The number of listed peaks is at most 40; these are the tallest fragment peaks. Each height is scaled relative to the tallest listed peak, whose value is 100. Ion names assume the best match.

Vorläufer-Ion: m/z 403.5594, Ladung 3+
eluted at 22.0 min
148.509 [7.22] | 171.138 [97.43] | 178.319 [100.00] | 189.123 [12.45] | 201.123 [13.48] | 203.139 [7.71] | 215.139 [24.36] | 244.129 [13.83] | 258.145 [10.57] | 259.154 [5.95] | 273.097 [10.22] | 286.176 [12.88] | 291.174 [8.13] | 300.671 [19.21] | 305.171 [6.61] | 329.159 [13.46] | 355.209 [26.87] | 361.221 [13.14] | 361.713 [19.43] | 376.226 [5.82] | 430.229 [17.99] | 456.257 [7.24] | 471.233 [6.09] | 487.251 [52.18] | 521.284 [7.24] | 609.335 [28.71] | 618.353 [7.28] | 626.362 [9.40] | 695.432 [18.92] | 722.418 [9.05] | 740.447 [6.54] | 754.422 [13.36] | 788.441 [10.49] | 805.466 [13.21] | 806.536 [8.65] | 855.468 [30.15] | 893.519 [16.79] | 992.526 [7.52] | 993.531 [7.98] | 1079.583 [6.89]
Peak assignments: 189.123 -> z2+H | 201.123 -> b2 | 244.129 -> y5^2+ | 300.671 -> y6^2+ | 305.171 -> b6^2+ | 355.209 -> c3 | 361.713 -> b7^2+ | 430.229 -> y4 | 456.257 -> c4 | 471.233 -> z5 | 487.251 -> y5 | 609.335 -> b6 | 626.362 -> c6 | 722.418 -> b7 | 754.422 -> z8 | 855.468 -> z9 | 893.519 -> c9 | 992.526 -> z10 | 993.531 -> z10+H | 1079.583 -> c11
Match: SLHTAVIGPEGK
Certainty: near certain
Not ruled out: -
Molecular formula: C53H89N15O17
Calculated mass: 1207.6561 Da
Mass error: +0.2 ppm
Matched intensity: 46%
Cleavages seen: 8 of 11
Precursor neutral mass: 1207.656 Da

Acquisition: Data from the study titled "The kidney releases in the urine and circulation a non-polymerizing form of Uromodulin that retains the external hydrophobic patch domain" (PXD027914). Peptides were produced with trypsin as the protease. Fragmentation mode: EThcD.